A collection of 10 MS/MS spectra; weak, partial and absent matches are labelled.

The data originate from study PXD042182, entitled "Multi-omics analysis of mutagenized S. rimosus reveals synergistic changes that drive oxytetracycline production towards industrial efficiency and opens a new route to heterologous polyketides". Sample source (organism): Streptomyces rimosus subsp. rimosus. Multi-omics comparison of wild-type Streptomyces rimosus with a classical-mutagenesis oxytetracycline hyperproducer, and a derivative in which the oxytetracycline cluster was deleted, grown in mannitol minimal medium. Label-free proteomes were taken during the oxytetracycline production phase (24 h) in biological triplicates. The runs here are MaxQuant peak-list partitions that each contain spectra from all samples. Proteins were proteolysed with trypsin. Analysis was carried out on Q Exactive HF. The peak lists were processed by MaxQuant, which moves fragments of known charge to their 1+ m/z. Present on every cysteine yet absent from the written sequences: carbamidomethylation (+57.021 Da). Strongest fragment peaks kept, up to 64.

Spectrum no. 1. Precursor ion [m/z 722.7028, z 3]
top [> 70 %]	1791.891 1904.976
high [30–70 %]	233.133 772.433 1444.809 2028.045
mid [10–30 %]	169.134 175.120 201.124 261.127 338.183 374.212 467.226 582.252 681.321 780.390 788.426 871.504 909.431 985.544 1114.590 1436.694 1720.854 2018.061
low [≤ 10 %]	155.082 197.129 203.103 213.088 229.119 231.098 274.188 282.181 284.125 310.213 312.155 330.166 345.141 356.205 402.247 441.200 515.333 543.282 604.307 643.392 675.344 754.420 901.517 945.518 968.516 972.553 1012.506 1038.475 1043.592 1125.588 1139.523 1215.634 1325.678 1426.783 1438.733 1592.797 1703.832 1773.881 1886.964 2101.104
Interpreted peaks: 175.12 is y(1) +R | 338.18 is y(2) +Y | 467.23 is y(3) +E | 582.25 is y(4) +D | 681.32 is y(5) +V | 780.39 is y(6) +V | 909.43 is y(7) +E | 1038.48 is y(8) +E | 1139.52 is y(9) +T | 1436.69 is y(12) +PSL | 1592.80 is y(13) +R | 1720.85 is y(14) +Q | 1791.89 is y(15) +A | 1904.98 is y(16) +I | 2018.06 is y(17) +L | 261.13 is b(2) +M(+15.99)L | 374.21 is b(3) +I | 1703.83 is y(14)-NH3 | 1773.88 is y(15)-H2O | 1886.96 is y(16)-H2O | 197.13 is b(2)-CH4SO | 310.21 is b(3)-CH4SO | 356.21 is b(3)-H2O | 233.13 is a(2) | 201.12 is internal SL | 203.10 is internal TE-CO | 213.09 is internal TE-H2O | 229.12 is internal EV | 231.10 is internal TE
Leading candidate: M(+15.99)LIAQRPSLTEEVVDEYR isolated at M+1
Match confidence: 99%
Calculated mass: 2164.0834 Da; Cleavages seen: 15 of 17; Protein: DNA-directed RNA polymerase subunit alpha (rpoA, A0ABY3Z5Y0); Neutral mass: 2165.087 Da (M+1 peak)

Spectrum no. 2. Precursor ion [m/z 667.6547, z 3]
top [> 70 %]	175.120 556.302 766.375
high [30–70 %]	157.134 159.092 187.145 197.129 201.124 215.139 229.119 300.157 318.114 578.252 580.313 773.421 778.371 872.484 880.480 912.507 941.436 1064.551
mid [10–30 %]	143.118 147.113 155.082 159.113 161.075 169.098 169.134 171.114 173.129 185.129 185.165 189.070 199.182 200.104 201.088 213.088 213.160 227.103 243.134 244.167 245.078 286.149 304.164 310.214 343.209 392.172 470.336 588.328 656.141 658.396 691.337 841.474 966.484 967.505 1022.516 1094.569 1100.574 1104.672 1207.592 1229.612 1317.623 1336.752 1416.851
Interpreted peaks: 175.12 is y(1) +R | 304.16 is y(2) +E | 580.31 is y(4) +YL | 766.38 is y(6) +GE | 966.48 is y(8) +SL | 189.07 is b(2) +GM | 318.11 is b(3) +E | 286.15 is y(2)-H2O | 691.34 is y(5)-H2O | 161.08 is a(2)
Leading candidate: GMEIVYDEPSLGEYLER isolated at M+1
Match confidence: 85%
Runners-up: another sequence or form - 15%
Calculated mass: 1998.9245 Da; Cleavages seen: 7 of 16; Protein: Carbamoyl phosphate synthase large chain (carB, A0ABY3ZFN0); Neutral mass: 1999.942 Da (M+1 peak)

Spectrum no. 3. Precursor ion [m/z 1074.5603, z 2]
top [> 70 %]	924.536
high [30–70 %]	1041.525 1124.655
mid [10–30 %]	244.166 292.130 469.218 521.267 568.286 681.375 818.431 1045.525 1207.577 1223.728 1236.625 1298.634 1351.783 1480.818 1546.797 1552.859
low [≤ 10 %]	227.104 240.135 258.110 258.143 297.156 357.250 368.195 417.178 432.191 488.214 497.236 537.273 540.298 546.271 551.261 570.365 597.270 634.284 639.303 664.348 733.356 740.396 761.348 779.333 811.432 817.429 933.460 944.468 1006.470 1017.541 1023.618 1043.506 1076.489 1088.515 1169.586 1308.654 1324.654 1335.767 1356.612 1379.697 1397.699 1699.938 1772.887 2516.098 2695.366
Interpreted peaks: 244.17 is y(2) +PK | 357.25 is y(3) +L | 570.37 is y(5) +NV | 924.54 is y(8) +PAW | 1023.62 is y(9) +V | 1124.66 is y(10) +T | 1223.73 is y(11) +V | 1351.78 is y(12) +Q | 1480.82 is y(13) +E | 292.13 is b(2) +YQ | 597.27 is b(5) +GTF | 432.19 is b(4)-H2O | 779.33 is b(7)-H2O | 1006.47 is b(9)-H2O | 1207.58 is b(11)-NH3 | 258.11 is internal EQ | 681.38 is internal PAWNVL
Leading candidate: YQGTFAEQVTVPAWNVLPK
Match confidence: 99%
Calculated mass: 2147.1051 Da; Cleavages seen: 11 of 18; Protein: Alcohol dehydrogenase (SRIMR7_13025, A0ABY3YYF3); Neutral mass: 2147.106 Da

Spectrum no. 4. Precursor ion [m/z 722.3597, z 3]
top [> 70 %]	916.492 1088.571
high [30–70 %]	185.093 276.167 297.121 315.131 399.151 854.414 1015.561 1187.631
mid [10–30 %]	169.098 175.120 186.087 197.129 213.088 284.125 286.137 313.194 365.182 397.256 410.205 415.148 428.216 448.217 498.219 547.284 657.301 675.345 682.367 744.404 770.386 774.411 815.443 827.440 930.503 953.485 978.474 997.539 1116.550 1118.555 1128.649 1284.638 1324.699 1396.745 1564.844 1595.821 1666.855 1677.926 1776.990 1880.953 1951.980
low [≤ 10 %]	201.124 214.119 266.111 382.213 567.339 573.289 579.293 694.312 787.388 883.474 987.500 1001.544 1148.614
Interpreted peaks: 175.12 is y(1) +R | 276.17 is y(2) +T | 448.22 is y(4) +GD | 547.28 is y(5) +V | 675.35 is y(6) +Q | 774.41 is y(7) +V | 930.50 is y(9) +GV | 1001.54 is y(10) +A | 1088.57 is y(11) +S | 1187.63 is y(12) +V | 1324.70 is y(13) +H | 1595.82 is y(16) +AAE | 1666.86 is y(17) +A | 883.47 is y(18)++ +V | 1880.95 is y(19) +D | 1951.98 is y(20) +A | 213.09 is b(2) +DP | 284.13 is b(3) +A | 399.15 is b(4) +D | 498.22 is b(5) +V | 266.11 is b(3)-H2O | 185.09 is a(2) | 214.12 is internal AAA
Leading candidate: DPADVAAAEHVSAGVVQVGDTR isolated at M+1
Match confidence: 99%
Calculated mass: 2163.0556 Da; Cleavages seen: 16 of 21; Protein: Alkanal monooxygenase alpha chain (luxA1, A0ABY3Z3B5); Neutral mass: 2164.057 Da (M+1 peak)

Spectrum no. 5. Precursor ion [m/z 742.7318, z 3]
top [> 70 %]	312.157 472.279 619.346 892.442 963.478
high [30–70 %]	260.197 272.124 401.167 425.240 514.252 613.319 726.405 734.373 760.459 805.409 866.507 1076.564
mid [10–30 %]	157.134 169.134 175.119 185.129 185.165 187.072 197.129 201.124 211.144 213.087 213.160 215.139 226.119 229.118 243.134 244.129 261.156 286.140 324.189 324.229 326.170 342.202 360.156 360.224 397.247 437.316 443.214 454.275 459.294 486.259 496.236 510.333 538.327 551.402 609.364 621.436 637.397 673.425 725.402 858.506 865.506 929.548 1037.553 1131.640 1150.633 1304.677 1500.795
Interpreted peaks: 260.20 is y(2) +LK | 472.28 is y(4) +PD | 619.35 is y(5) +F | 734.37 is y(6) +D | 805.41 is y(7) +A | 892.44 is y(8) +S | 963.48 is y(9) +A | 1076.56 is y(10) +L | 1304.68 is y(12) +DI | 1500.80 is y(14) +PV | 272.12 is b(3) +N(+0.98)GV | 401.17 is b(4) +E | 514.25 is b(5) +L | 613.32 is b(6) +V | 726.41 is b(7) +L | 1037.55 is b(10) +PVD | 1150.63 is b(11) +I | 496.24 is b(5)-H2O | 244.13 is a(3) | 486.26 is a(5) | 157.13 is internal LA-CO | 169.13 is internal PV-CO | 185.13 is internal LA | 185.17 is internal LV-CO | 187.07 is internal AD | 197.13 is internal PV | 201.12 is internal VE-CO | 211.14 is internal LP | 213.09 is internal PD | 213.16 is internal LV | 215.14 is internal EL-CO | 229.12 is internal VE | 243.13 is internal EL | 286.14 is internal GVE | 312.16 is internal PVD | 326.17 is internal PDL | 342.20 is internal VEL | 360.16 is internal DFP | 425.24 is internal LPVD | 538.33 is internal PVDIL | 609.36 is internal PVDILA
Leading candidate: N(+0.98)GVELVLPVDILASADFPDLK
Match confidence: 95%
Calculated mass: 2225.1831 Da; Cleavages seen: 15 of 20; Protein: Phosphoglycerate kinase (pgk, A0ABY3ZB14); Neutral mass: 2225.174 Da

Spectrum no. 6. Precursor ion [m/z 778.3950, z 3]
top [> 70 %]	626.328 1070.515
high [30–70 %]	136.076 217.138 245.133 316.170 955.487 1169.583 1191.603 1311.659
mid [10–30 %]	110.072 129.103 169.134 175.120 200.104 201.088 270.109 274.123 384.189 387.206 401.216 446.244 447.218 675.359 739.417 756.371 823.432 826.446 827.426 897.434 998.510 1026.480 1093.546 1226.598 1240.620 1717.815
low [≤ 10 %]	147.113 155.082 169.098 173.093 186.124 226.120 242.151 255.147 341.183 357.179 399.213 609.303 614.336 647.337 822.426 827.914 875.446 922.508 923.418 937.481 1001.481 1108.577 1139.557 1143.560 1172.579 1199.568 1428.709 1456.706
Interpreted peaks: 147.11 is y(1) +K | 446.24 is y(4) +PAM | 614.34 is y(6) +PA | 875.45 is y(8) +FN | 173.09 is b(2) +AT | 756.37 is b(7) | 1172.58 is b(11) | 1456.71 is b(13) +HF | 1717.82 is b(15) +FN | 129.10 is y(1)-H2O | 155.08 is b(2)-H2O | 200.10 is b(4)-NH3++ | 1108.58 is b(11)-CH4SO | 1428.71 is a(13) | 110.07 is imm H
Leading candidate: ATSRPQDVIGM(+15.99)HFFNPAPAMK isolated at M+2
Match confidence: 65%
Runners-up: another sequence or form - 35%
Neutral mass: 2332.163 Da (M+2 peak)

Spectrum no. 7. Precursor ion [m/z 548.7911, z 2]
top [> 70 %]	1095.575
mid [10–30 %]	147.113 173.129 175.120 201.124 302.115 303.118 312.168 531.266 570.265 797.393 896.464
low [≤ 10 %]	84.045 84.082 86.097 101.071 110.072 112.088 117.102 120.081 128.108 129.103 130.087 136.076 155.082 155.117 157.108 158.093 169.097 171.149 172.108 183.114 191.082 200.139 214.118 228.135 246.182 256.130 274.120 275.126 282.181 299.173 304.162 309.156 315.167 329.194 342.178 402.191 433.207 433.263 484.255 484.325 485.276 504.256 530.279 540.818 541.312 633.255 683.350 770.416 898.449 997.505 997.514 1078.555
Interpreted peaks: 175.12 is y(1) +R | 304.16 is y(2) +E | 433.21 is y(3) +E | 570.27 is y(4) +H | 683.35 is y(5) +L | 342.18 is y(5)++ | 797.39 is y(6) +N | 896.46 is y(7) +V | 997.51 is y(8) +T | 201.12 is b(2) +VT | 157.11 is y(1)-H2O | 158.09 is y(1)-NH3 | 183.11 is b(2)-H2O | 282.18 is b(3)-H2O | 173.13 is a(2) | 315.17 is internal TVN | 84.05 is imm E-H2O | 86.10 is imm L/I | 110.07 is imm H | 112.09 is imm R-NH3
Leading candidate: VTVNLHEER
Match confidence: 99%
Calculated mass: 1095.5673 Da; Cleavages seen: 8 of 8; Protein: Adenylyltransferase/sulfurtransferase MoeZ (moeZ, A0ABY3Z0B4); Neutral mass: 1095.568 Da

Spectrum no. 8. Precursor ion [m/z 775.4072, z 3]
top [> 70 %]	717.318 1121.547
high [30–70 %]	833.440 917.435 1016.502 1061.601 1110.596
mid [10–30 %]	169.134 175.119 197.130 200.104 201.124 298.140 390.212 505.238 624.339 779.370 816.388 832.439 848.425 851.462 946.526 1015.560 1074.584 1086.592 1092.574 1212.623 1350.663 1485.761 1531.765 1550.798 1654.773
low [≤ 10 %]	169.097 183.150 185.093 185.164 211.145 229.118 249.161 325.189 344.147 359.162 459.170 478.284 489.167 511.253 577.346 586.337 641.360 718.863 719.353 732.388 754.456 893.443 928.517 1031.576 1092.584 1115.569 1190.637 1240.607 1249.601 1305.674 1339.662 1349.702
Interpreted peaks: 175.12 is y(1) +R | 390.21 is y(3) +SQ | 505.24 is y(4) +D | 717.32 is y(6) +PD | 359.16 is y(6)++ | 816.39 is y(7) +V | 917.44 is y(8) +T | 1016.50 is y(9) +V | 1115.57 is y(10) +V | 1212.62 is y(11) +P | 641.36 is b(6) | 754.46 is b(7) +I | 1110.60 is b(11) | 325.19 is b(3)-H2O | 511.25 is b(5)-NH3 | 624.34 is b(6)-NH3 | 1092.58 is b(11)-H2O | 169.13 is internal PV-CO | 197.13 is internal PV | 201.12 is internal VT
Leading candidate: QTLGQLIGANNPVVTVPDDSQR isolated at M+2
Match confidence: 99%
Calculated mass: 2321.1975 Da; Cleavages seen: 11 of 21; Protein: DUF262 domain-containing protein (SRIMR7_12685, A0ABY3YZ59); Neutral mass: 2323.200 Da (M+2 peak)

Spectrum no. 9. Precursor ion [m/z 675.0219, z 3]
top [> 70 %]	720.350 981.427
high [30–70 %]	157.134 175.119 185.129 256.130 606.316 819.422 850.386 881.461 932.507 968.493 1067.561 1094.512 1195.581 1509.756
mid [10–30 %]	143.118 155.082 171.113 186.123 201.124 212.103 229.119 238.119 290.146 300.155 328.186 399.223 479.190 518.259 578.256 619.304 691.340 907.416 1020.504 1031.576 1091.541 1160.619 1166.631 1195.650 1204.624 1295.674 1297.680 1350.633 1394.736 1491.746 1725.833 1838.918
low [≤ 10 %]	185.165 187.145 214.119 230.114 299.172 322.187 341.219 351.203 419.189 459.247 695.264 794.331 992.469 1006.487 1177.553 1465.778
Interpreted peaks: 175.12 is y(1) +R | 881.46 is y(8) | 968.49 is y(9) +S | 1067.56 is y(10) +V | 1166.63 is y(11) +V | 1394.74 is y(13) +VE | 1465.78 is y(14) +A | 932.51 is y(18)++ | 230.11 is b(3) +ASA | 186.12 is y(3)-H2O++ | 212.10 is b(3)-H2O | 300.16 is internal AVE | 328.19 is internal VEV | 399.22 is internal AVEV
Leading candidate: ASAVEVAVEVVSPGHNSITR isolated at M+1
Match confidence: 90%
Calculated mass: 2021.0542 Da; Cleavages seen: 9 of 19; Protein: Putative restriction endonuclease domain-containing protein (SRIMR7_11595, A0ABY3YZQ6); Neutral mass: 2022.044 Da (M+1 peak)
Probable co-eluting peptide: ALLTDPDHEVLVTTVEDR (3+, m/z 675.02): 185.13 is b(2) | 290.15 is y(2) | 419.19 is y(3) | 518.26 is y(4) | 619.30 is y(5) | 720.35 is y(6) | 819.42 is y(7) | 992.47 is b(9) | 1031.58 is y(9) | 1091.54 is b(10) | 1160.62 is y(10) | 1204.62 is b(11) | 1297.68 is y(11) | 1509.76 is y(13) | 1725.83 is y(15) | 1838.92 is y(16)

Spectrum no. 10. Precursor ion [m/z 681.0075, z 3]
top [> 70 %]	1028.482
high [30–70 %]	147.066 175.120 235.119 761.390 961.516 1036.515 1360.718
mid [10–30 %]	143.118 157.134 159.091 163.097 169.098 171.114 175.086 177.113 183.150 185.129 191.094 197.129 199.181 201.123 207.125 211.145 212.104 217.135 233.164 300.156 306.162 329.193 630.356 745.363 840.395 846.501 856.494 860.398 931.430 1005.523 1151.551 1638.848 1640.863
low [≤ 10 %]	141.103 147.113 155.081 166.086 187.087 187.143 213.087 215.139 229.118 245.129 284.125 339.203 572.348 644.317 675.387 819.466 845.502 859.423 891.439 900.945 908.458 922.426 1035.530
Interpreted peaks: 147.11 is y(1) +K | 761.39 is y(7) | 908.46 is y(8) +F | 1005.52 is y(9) +P | 922.43 is b(8) | 1035.53 is b(9) +L | 166.09 is y(3)-H2O++ | 891.44 is y(8)-NH3 | 745.36 is b(13)-H2O++
Leading candidate: KDHPDLTDLPFPMLADSK isolated at M+1
Match confidence: 65%
Runners-up: another sequence or form - 35%
Neutral mass: 2040.001 Da (M+1 peak)